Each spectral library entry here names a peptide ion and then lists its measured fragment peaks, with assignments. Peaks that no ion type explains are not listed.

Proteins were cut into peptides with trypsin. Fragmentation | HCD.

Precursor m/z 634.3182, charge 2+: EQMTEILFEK
240.098;100 (b2-H2O+),
243.135;84 (int EI),
423.225;78 (y3+),
879.485;75 (y7+),
147.113;71 (y1+),
406.197;70 (y3-NH3+),
1010.526;64 (y8+),
536.309;61 (y4+),
778.436;41 (y6+),
258.109;41 (b2+),
261.158;41 (int LF),
649.394;36 (y5+),
276.156;34 (y2+),
258.146;27 (y2-H2O+),
233.166;23 (int LF-CO),
215.140;23 (int EI-CO),
344.183;20 (int TEI),
231.097;19 (int TE),
227.176;19 (int IL),
371.141;17 (b3-H2O+),
199.181;16 (int IL-CO),
233.096;15 (int MT),
475.225;15 (int MTEI),
362.141;14 (int MTE),
472.188;14 (b4-H2O+),
215.085;13 (int MT-H2O),
374.244;12 (int ILF),
344.129;11 (int MTE-H2O),
356.218;11 (int EIL),
225.125;11 (int EI-H2O),
457.268;11 (int TEIL),
405.214;10 (y3-H2O+),
760.421;10 (y6-H2O+),
519.285;10 (y4-NH3+)
Confidence: 99%

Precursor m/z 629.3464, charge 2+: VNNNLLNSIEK
703.402;100 (y6+),
147.113;82 (y1+),
276.156;58 (y2+),
590.318;53 (y5+),
1044.584;51 (y9+),
214.118;42 (b2+),
816.484;35 (y7+),
258.146;33 (y2-H2O+),
476.273;28 (y4+),
930.529;25 (y8+),
1158.613;24 (y10+),
197.093;20 (b2-NH3+),
186.124;16 (a2+),
425.183;15 (b4-NH3+)
Confidence: 99%

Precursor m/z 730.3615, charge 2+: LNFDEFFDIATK
228.135;100 (b2+),
1085.515;75 (y9+),
841.445;45 (y7+),
319.197;43 (y3+),
432.288;42 (y4+),
970.497;40 (y8+),
211.108;38 (b2-NH3+),
200.140;32 (a2+),
694.382;31 (y6+),
547.313;27 (y5+),
248.161;27 (y2+),
1232.576;25 (y10+),
392.147;22 (int FDE),
263.104;20 (int FD)
Confidence: 99%

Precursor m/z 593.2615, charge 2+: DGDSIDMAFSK
147.113;100 (y1+),
129.103;89 (y1-H2O+),
698.318;60 (y6+),
173.055;47 (b2+),
130.086;39 (y1-NH3+),
898.441;27 (y8+),
234.145;27 (y2+),
811.402;26 (y7+),
145.061;26 (a2+),
288.084;25 (b3+),
357.106;22 (b4-H2O+),
375.118;19 (b4+),
270.073;14 (b3-H2O+),
452.259;14 (y4+),
318.113;13 (int DMA),
381.216;13 (y3+)
Confidence: 99%

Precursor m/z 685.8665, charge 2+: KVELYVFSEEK
1143.558;100 (y9+),
147.113;73 (y1+),
901.438;55 (y7+),
1014.505;48 (y8+),
639.299;43 (y5+),
738.366;38 (y6+),
1242.629;36 (y10+),
276.155;35 (y2+),
492.229;31 (y4+),
258.145;26 (y2-H2O+),
228.171;22 (b2+),
229.119;19 (int VE),
1126.547;18 (y9-NH3+),
677.355;17 (p-NH3++),
406.197;16 (int ELY),
210.160;16 (b2-H2O+),
243.134;15 (int EL),
211.145;15 (b2-NH3+),
200.176;15 (a2+),
215.138;14 (int EL-CO),
732.427;13 (b6+),
505.267;13 (int VELY),
1125.536;13 (y9-H2O+),
405.199;13 (y3+)
Confidence: 99%